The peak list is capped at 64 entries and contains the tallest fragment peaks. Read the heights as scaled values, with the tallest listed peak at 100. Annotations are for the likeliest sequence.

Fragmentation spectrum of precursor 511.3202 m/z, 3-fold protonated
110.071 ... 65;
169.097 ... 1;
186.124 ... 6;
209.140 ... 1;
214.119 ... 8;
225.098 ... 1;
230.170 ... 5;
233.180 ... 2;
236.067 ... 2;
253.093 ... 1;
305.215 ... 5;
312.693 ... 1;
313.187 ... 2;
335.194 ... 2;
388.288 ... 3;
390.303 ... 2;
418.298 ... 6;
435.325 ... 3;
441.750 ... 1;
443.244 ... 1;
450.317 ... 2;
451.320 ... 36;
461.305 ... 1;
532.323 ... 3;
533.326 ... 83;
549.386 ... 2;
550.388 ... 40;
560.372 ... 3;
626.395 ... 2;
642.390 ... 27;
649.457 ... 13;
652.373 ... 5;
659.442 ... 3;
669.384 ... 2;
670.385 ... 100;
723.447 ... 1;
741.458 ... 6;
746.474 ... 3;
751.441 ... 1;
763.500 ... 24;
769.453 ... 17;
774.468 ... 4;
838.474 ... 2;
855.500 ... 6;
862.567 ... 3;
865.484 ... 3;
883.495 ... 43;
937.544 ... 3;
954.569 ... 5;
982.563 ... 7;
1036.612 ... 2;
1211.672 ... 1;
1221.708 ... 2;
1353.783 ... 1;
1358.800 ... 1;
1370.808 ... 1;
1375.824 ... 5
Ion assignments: [(451.32, "y1 +K[TMTpro]"), (550.39, "y2 +V"), (649.46, "y3 +V"), (763.50, "y4 +N"), (862.57, "y5 +V"), (418.30, "b1 +[TMTpro]-L"), (533.33, "b2 +D"), (670.39, "b3 +H"), (769.45, "b4 +V"), (883.50, "b5 +N"), (982.56, "b6 +V"), (746.47, "y4-NH3"), (652.37, "b3-H2O"), (751.44, "b4-H2O"), (865.48, "b5-H2O"), (390.30, "a1"), (642.39, "a3"), (741.46, "a4"), (855.50, "a5"), (954.57, "a6"), (186.12, "internal VN-CO"), (214.12, "internal VN"), (225.10, "internal DH-CO"), (253.09, "internal DH"), (313.19, "internal VNV"), (110.07, "imm. H"), (305.22, "tag ion")]
Proposed peptide: [TMTpro]-LDHVNVVK[TMTpro]
Match confidence: 99%
Runners-up: none in contention
Mods: a TMTpro tag on the N-terminus and a TMTpro tag on K8
Mass error: +0.6 ppm
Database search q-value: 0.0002
Source protein: Calcium/calmodulin-dependent protein kinase kinase 1 (Camkk1, P97756)
Residues whose order the peaks leave open: none

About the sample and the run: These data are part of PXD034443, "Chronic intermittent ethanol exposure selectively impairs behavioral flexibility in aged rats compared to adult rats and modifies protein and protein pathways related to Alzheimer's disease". Taxonomy: Rattus norvegicus. Experimental condition: material: hippocampus; time: young adult (8 weeks old at start); tmt mix: ethanol gavage and water gavage rats; fraction: 8. Cleavage enzyme: trypsin. The instrument in this experiment was Q Exactive HF.